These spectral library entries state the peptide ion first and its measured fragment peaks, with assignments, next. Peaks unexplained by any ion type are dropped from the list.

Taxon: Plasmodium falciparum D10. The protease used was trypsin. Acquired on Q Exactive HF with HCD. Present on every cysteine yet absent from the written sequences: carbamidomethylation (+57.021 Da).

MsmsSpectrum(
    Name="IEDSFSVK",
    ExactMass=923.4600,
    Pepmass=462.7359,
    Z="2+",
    ions={72.081: (18, "imm(V)"), 84.045: (4, "imm(E-H2O)"), 84.081: (11, "imm(K-NH3)"), 86.097: (100, "imm(L/I)"), 102.055: (6, "imm(E)"), 120.081: (12, "imm(F)"), 129.102: (12, "y(1)-H2O"), 130.086: (7, "y(1)-NH3"), 147.113: (13, "y(1)"), 187.107: (2, "SV internal"), 203.065: (2, "DS internal"), 207.112: (5, "SF-CO internal"), 215.138: (15, "a(2)"), 217.096: (2, "SF-H2O internal"), 235.107: (11, "SF internal"), 243.132: (3, "b(2)"), 246.180: (5, "y(2)"), 332.124: (3, "DSF-H2O internal"), 333.213: (7, "y(3)"), 350.133: (2, "DSF internal"), 437.164: (2, "DSFS internal"), 567.310: (4, "y(5)"), 682.341: (6, "y(6)"), 793.369: (2, "y(7)-H2O"), 811.380: (6, "y(7)")}
)
Estimated confidence: almost certain, 99%

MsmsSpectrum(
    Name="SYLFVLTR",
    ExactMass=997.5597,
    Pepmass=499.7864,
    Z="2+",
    ions={72.081: (27, "imm(V)"), 74.061: (9, "imm(T)"), 86.097: (77, "imm(L/I)"), 120.081: (27, "imm(F)"), 136.075: (37, "imm(Y)"), 158.092: (6, "y(1)-NH3"), 175.119: (29, "y(1)"), 223.107: (100, "a(2)"), 233.165: (11, "LF-CO internal"), 247.143: (5, "FV internal"), 251.102: (35, "b(2)"), 259.139: (8, "y(2)-NH3"), 261.159: (9, "LF internal"), 276.166: (5, "y(2)"), 372.223: (5, "y(3)-NH3"), 389.251: (11, "y(3)"), 488.319: (27, "y(4)"), 635.386: (42, "y(5)"), 748.470: (34, "y(6)")}
)
Estimated confidence: almost certain, 99%

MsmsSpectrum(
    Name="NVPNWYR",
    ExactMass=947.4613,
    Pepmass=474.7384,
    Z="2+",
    ions={70.066: (60, "imm(P)"), 72.081: (64, "imm(V)"), 87.056: (8, "a(1)"), 112.087: (5, "imm(R-NH3)"), 136.076: (16, "imm(Y)"), 158.092: (8, "y(1)-NH3"), 159.092: (6, "imm(W)"), 175.120: (26, "y(1)"), 184.108: (3, "PN-CO internal"), 186.124: (100, "a(2)"), 197.129: (4, "VP internal"), 212.103: (19, "PN internal"), 214.119: (8, "b(2)"), 321.155: (5, "y(2)-NH3"), 338.184: (4, "y(2)"), 368.184: (7, "y(5)++"), 398.181: (8, "PNW internal"), 524.262: (8, "y(3)"), 621.277: (7, "y(4)-NH3"), 638.306: (17, "y(4)"), 718.333: (5, "y(5)-NH3"), 735.359: (54, "y(5)")}
)
Estimated confidence: almost certain, 99%

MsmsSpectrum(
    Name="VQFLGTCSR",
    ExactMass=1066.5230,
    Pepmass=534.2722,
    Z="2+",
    ions={84.045: (18, "imm(Q-NH3)"), 86.097: (100, "imm(L/I)"), 101.071: (12, "imm(Q)"), 112.087: (8, "imm(R-NH3)"), 120.081: (91, "imm(F)"), 133.042: (7, "imm(C(cam))"), 158.092: (12, "y(1)-NH3"), 175.119: (32, "y(1)"), 200.139: (8, "a(2)"), 211.107: (22, "b(2)-NH3"), 228.134: (59, "b(2)"), 375.202: (8, "b(3)"), 405.154: (6, "y(3)-NH3"), 580.250: (49, "y(5)"), 693.335: (34, "y(6)"), 840.401: (69, "y(7)")}
)
Estimated confidence: highly likely, 90%

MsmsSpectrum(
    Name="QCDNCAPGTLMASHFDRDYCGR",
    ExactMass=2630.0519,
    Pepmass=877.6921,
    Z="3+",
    ions={230.077: (4, "DN internal"), 238.118: (4, "PGT-H2O internal"), 256.129: (5, "PGT internal"), 271.086: (4, "b(2)-H2O"), 272.070: (14, "b(2)-NH3"), 289.095: (6, "b(2)"), 386.111: (4, "b(3)-H2O"), 387.097: (6, "b(3)-NH3"), 390.107: (5, "CDN internal"), 413.684: (5, "y(6)++"), 500.153: (5, "b(4)-H2O"), 501.141: (13, "b(4)-NH3"), 518.165: (4, "b(4)"), 555.233: (24, "y(4)"), 661.170: (17, "b(5)-NH3"), 670.262: (7, "y(5)"), 692.296: (4, "y(11)++"), 731.221: (5, "b(6)-H2O"), 757.813: (7, "y(12)++"), 809.338: (3, "y(6)-NH3"), 814.364: (6, "y(13)++"), 814.859: (8, "y(13)++ 13C"), 826.362: (10, "y(6)"), 864.882: (4, "y(14)++"), 871.698: (16, "precursor-H2O+++"), 872.025: (30, "precursor-NH3+++"), 893.394: (10, "y(15)++"), 932.911: (7, "y(16)-H2O++"), 933.415: (15, "y(16)-NH3++"), 941.921: (100, "y(16)++"), 968.924: (4, "y(17)-NH3++"), 977.437: (26, "y(17)++"), 1057.462: (13, "y(18)++"), 1114.484: (14, "y(19)++"), 1163.468: (4, "y(20)-NH3++"), 1171.999: (13, "y(20)++"), 1295.505: (4, "y(10)-NH3")}
)
Estimated confidence: almost certain, 99%